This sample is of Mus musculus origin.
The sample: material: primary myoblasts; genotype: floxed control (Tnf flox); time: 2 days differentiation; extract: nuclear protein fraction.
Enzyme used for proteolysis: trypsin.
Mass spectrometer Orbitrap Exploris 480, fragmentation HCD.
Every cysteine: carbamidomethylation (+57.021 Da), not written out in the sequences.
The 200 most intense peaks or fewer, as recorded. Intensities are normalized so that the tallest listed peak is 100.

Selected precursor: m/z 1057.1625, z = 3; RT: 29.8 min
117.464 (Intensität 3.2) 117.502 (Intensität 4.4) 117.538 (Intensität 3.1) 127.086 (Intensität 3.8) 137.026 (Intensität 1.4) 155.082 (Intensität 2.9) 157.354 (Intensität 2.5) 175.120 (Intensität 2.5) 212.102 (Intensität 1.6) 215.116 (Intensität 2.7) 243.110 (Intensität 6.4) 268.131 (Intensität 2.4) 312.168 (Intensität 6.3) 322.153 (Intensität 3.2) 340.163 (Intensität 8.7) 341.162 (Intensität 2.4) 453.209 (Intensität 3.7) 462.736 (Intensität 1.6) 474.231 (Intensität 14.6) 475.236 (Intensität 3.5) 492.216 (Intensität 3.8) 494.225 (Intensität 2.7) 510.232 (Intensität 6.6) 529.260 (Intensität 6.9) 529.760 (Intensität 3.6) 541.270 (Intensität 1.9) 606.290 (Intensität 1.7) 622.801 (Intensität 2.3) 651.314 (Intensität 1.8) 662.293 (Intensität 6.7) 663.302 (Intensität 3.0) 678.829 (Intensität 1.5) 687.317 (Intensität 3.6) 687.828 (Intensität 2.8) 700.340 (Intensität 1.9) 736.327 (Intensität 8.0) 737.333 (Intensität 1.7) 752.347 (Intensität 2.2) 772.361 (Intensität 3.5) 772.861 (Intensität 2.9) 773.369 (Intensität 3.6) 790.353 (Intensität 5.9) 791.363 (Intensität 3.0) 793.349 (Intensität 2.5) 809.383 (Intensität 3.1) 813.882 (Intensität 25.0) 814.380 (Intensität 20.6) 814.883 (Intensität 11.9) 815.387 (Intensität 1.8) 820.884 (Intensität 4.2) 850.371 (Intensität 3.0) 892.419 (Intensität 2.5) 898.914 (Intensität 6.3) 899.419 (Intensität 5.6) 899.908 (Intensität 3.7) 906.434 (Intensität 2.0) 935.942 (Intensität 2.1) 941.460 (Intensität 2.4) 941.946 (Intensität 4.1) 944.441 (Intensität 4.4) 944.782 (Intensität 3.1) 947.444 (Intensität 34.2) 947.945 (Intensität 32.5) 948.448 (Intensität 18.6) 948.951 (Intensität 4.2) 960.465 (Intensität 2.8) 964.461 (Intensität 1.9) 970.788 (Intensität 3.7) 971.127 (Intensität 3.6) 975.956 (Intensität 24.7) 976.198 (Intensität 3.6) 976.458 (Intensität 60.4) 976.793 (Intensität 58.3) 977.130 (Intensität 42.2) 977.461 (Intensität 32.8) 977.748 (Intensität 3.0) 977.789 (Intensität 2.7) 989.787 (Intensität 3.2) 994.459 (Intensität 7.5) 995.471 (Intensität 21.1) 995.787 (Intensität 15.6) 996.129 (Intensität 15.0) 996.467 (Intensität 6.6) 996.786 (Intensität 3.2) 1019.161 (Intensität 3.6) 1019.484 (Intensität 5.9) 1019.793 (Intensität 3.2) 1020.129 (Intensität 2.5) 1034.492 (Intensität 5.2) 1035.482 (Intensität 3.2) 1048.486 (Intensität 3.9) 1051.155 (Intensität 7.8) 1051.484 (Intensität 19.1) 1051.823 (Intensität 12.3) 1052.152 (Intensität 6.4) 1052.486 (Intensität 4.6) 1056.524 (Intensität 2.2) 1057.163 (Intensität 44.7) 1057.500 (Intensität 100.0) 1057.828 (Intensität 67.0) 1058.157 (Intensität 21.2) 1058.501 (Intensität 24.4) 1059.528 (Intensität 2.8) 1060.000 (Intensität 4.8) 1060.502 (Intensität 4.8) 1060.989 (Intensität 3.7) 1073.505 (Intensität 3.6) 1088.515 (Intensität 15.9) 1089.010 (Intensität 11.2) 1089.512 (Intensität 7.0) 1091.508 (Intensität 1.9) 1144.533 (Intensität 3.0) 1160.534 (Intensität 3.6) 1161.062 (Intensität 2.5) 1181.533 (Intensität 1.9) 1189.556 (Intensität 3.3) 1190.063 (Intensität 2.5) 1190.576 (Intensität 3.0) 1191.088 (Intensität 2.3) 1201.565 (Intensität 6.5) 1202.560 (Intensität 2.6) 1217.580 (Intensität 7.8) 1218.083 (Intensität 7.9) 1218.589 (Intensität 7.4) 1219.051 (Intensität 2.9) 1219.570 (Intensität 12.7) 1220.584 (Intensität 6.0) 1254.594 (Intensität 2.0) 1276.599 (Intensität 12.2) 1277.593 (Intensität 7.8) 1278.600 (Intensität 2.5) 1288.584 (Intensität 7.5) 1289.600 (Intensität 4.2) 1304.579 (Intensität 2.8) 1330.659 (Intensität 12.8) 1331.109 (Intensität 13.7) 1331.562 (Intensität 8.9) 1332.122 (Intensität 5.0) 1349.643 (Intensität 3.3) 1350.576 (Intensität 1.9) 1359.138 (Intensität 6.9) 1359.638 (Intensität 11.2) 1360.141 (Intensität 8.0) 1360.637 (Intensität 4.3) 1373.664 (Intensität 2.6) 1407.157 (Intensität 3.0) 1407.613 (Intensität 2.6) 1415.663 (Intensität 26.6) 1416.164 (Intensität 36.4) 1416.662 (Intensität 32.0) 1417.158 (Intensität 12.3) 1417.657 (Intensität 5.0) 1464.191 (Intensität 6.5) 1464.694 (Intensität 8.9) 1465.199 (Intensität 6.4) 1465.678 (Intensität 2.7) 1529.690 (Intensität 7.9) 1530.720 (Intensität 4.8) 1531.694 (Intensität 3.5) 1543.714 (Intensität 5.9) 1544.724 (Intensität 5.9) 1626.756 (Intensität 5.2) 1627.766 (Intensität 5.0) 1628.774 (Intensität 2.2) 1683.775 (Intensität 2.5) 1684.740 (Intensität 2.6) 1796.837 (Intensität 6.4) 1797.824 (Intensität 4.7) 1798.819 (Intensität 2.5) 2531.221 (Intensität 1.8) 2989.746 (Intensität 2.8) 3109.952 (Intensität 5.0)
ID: GGAGPP[+15.9949]GPEGGKGP[+15.9949]AGPP[+15.9949]GPP[+15.9949]GASGSPGLQGMP[+15.9949]GER (prob. 55%) / GGAGPP[+15.9949]GPEGGKGP[+15.9949]AGPP[+15.9949]GPPGASGSP[+15.9949]GLQGMP[+15.9949]GER (prob. 10%) / GGAGPP[+15.9949]GP[+15.9949]EGGKGPAGPP[+15.9949]GPP[+15.9949]GASGSPGLQGMP[+15.9949]GER (prob. 10%) / another sequence or form (prob. 25%)
The fragments leave the site open.
Neutral mass: 3168.466 Da
Assigned peaks for the leading candidate: 127.086 [int GP-CO], 155.082 [int GP], 175.120 [y1], 215.116 [a4], 243.110 [b4], 268.131 [int GPP[+15.9949]], 312.168 [a5], 322.153 [b5-H2O], 340.163 [b5], 453.209 [b6], 474.231 [y4], 475.236 [y4 iso1], 492.216 [b7-H2O], 494.225 [int PP[+15.9949]GPE], 510.232 [b7], 529.260 [y10++], 529.760 [y10++ iso1], 662.293 [y6], 663.302 [y6 iso1], 687.317 [b17++], 736.327 [b9], 737.333 [b9 iso1], 772.361 [b19++], 772.861 [b19++ iso1], 773.369 [b19++ iso2], 790.353 [y7], 791.363 [y7 iso1], 793.349 [b10], 813.882 [y17++], 814.380 [y17++ iso1], 814.883 [y17++ iso2], 815.387 [y17++ iso3], 820.884 [b20++], 850.371 [b11], 898.914 [y19++], 899.419 [y19++ iso1], 947.444 [y20++], 947.945 [y20++ iso1], 948.448 [y20++ iso2], 948.951 [y20++ iso3], 960.465 [y9], 975.956 [y21++], 976.458 [b24-NH3++], 995.471 [y33+++], 1035.482 [b13], 1048.486 [b26-NH3++], 1051.155 [precursor-H2O+++], 1051.484 [precursor-NH3+++], 1051.823 [precursor-NH3+++ iso1], 1052.152 [precursor-NH3+++ iso2], 1052.486 [precursor-NH3+++ iso3], 1057.163 [precursor+++], 1057.500 [precursor+++ iso1], 1057.828 [precursor+++ iso2], 1058.157 [precursor+++ iso3], 1144.533 [y11], 1201.565 [y12], 1202.560 [y12 iso1], 1217.580 [y27++], 1218.083 [y27++ iso1], 1218.589 [y27++ iso2], 1219.570 [b15], 1254.594 [b30++], 1276.599 [b16], 1277.593 [b16 iso1], 1278.600 [b16 iso2], 1288.584 [y13], 1359.138 [y30++], 1359.638 [y30++ iso1], 1360.141 [y30++ iso2], 1360.637 [y30++ iso3], 1373.664 [b17], 1407.157 [y31-NH3++], 1415.663 [y31++], 1416.164 [y31++ iso1], 1416.662 [y31++ iso2], 1417.158 [y31++ iso3], 1464.191 [y32++], 1464.694 [y32++ iso1], 1465.199 [y32++ iso2], 1529.690 [y16], 1543.714 [b19], 1544.724 [b19 iso1], 1626.756 [y17], 1627.766 [y17 iso1], 1628.774 [y17 iso2], 1683.775 [y18], 1796.837 [y19]